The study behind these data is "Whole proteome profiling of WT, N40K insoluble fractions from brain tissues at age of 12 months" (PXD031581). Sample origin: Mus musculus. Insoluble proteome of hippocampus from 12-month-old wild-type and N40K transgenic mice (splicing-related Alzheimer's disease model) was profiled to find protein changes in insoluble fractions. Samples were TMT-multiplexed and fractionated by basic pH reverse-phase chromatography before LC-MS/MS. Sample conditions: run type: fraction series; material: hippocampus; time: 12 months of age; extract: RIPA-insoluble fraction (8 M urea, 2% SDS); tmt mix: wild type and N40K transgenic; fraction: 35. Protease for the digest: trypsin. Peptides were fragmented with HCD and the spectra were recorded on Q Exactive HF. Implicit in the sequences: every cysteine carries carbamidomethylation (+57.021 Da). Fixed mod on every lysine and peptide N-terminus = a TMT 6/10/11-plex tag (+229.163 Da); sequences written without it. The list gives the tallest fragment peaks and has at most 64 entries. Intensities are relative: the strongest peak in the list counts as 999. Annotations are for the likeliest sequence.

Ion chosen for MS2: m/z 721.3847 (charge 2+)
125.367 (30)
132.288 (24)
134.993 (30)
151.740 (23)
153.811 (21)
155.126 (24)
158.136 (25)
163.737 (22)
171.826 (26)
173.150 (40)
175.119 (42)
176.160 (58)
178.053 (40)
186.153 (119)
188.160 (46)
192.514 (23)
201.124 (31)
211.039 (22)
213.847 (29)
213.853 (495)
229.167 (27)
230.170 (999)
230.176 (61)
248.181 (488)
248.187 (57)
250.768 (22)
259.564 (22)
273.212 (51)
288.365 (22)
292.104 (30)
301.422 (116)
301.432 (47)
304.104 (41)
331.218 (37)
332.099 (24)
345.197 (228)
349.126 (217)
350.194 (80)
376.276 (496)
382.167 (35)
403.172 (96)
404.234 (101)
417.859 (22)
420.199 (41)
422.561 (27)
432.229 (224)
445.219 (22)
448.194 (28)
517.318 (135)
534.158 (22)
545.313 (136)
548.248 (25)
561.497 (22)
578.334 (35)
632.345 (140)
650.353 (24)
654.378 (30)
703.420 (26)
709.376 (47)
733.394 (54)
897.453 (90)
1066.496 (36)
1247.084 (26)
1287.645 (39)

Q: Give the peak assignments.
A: 230.170 = whole tag, 345.197 = b1, 376.276 = y1, 404.234 = a2, 432.229 = b2, 517.318 = a3, 545.313 = b3, 578.334 = y3, 632.345 = b4, 709.376 = y4, 733.394 = b5, 897.453 = y6, 1066.496 = b8

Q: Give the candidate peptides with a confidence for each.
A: DSISTMSDK
How sure: 99%

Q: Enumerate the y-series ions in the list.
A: y1, y3, y4 and y6.

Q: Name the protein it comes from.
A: Motile sperm domain-containing protein 2 (Mospd2, Q9CWP6), residues 457 to 465.

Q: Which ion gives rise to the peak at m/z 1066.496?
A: The identity of the m/z 1066.496 peak is b8: the first 8 residues (DSISTMSD), charge 1+.